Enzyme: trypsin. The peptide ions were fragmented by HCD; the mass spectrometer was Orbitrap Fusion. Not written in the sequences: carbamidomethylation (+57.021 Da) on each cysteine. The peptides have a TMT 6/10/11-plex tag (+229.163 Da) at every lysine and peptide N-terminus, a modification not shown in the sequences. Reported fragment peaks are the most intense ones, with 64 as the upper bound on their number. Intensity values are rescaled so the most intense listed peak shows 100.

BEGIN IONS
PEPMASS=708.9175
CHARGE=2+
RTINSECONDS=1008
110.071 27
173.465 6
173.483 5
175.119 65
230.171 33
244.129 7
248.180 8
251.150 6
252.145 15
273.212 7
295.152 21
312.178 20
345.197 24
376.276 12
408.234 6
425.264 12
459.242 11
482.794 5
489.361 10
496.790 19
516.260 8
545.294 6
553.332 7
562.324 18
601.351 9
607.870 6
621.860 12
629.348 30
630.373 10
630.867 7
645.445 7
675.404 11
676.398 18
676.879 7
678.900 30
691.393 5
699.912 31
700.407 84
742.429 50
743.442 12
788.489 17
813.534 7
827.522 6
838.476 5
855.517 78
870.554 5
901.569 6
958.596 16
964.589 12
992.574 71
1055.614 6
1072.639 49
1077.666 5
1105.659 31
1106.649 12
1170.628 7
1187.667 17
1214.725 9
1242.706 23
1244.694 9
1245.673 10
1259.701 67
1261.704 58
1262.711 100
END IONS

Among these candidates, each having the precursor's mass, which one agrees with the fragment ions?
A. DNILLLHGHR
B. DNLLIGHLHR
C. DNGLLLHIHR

DNGLLLHIHR, choice C.

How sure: very high, 99%
Peak annotations: 700.407 p-17(2+); 855.517 b6; 992.574 b7; 175.119 y1; 742.429 b5; 1072.639 y9; 230.171 whole tag; 1105.659 b8; 699.912 p-18(2+); 629.348 b4; 110.071 imm(H); 345.197 b1; 1242.706 b9; 295.152 y2-17; 312.178 y2; 496.790 b7(2+); 562.324 y4; 788.489 y6; 958.596 y8; 621.860 b9(2+); 425.264 y3; 675.404 y5; 459.242 b2; 601.351 a4; 1214.725 a9; 516.260 b3; 553.332 b8(2+); 1055.614 y9-17; 408.234 y3-17; 901.569 y7; 545.294 y4-17; 251.150 int. LH; 827.522 a6; 1077.666 a8